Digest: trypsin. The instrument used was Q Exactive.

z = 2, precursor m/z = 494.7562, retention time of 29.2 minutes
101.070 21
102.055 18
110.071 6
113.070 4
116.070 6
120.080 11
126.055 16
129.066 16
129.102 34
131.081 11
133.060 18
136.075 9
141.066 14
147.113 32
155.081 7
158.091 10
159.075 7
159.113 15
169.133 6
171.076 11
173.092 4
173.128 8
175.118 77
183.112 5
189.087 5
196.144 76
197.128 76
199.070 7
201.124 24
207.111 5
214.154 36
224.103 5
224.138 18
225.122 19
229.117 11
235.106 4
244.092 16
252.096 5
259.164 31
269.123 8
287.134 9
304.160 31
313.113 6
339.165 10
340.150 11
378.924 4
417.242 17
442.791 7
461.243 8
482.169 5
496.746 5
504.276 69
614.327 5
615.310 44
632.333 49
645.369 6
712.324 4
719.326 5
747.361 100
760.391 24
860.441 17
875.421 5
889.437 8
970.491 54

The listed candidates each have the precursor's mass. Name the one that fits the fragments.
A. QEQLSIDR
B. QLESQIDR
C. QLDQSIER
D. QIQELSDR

Candidate C: QLDQSIER. b and y ions matched in the spectrum: 2 for A, 3 for B, 7 for C and 3 for D.

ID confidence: firm
Annotation: 101.07 a1+, 102.06 imm E, 158.09 y1-NH3+, 173.13 internal-SI-CO, 175.12 y1+, 183.11 internal-SI-H2O, 201.12 internal-SI, 214.15 a2+, 224.14 b2-H2O+, 225.12 b2-NH3+, 244.09 internal-DQ, 287.13 y2-NH3+, 304.16 y2+, 339.17 b3-H2O+, 340.15 b3-NH3+, 417.24 y3+, 504.28 y4+, 614.33 y5-H2O+, 615.31 y5-NH3+, 632.33 y5+, 747.36 y6+, 860.44 y7+
Probably mixed in: VEDALNATR (2+, m/z 494.76): 229.12 b2+, 461.24 y4+, 645.37 y6+, 760.39 y7+, 889.44 y8+